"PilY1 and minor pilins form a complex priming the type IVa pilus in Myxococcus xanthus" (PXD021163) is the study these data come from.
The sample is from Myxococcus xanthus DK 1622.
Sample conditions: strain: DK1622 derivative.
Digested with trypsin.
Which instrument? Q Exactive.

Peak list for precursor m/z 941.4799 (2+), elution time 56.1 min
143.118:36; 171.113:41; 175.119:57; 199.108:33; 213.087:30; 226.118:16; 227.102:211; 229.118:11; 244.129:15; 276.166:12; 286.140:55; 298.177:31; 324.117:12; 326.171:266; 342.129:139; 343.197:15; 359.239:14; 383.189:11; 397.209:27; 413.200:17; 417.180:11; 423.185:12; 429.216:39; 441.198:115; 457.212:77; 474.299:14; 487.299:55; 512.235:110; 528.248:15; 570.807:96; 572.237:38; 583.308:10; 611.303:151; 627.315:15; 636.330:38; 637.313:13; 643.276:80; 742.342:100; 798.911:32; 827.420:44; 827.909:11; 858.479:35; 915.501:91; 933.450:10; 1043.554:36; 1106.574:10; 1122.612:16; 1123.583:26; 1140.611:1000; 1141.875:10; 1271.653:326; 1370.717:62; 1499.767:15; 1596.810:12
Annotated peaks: y1 +R 175.119, y3 +AL 359.239, y5 +GA 487.299, y9 858.479, y10 +G 915.501, y11 +Q 1043.554, y12 +P 1140.611, y12²⁺ 570.807, y13 +M 1271.653, y13²⁺ 636.330, y14 +V 1370.717, y15 +E 1499.767, y16 +P 1596.810, y16²⁺ 798.911, b2 +AV 171.113, b3 +D 286.140, b4 +P 383.189, b5 +E 512.235, b6 +V 611.303, b7 +M 742.342, y12-NH3 1123.583, a2 143.118, a6 583.308, int PE-CO 199.108, int DP 213.087, int PQ 226.118, int PE 227.102, int EV 229.118, int DPE-H2O 324.117, int PEV 326.171, int DPE 342.129, int VDPE 441.198, int PEVM 457.212
Suggested sequence: AVDPEVMPQGGTNVGAALR
Reliability: 99%
Calculated monoisotopic mass: 1880.9414 Da
Mass error: +2.0 ppm
Matched intensity: 88%
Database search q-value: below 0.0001
Organism: Myxococcus xanthus
Order not shown by the fragments: A1-V2, G11-V14, G15-A16, A17-L18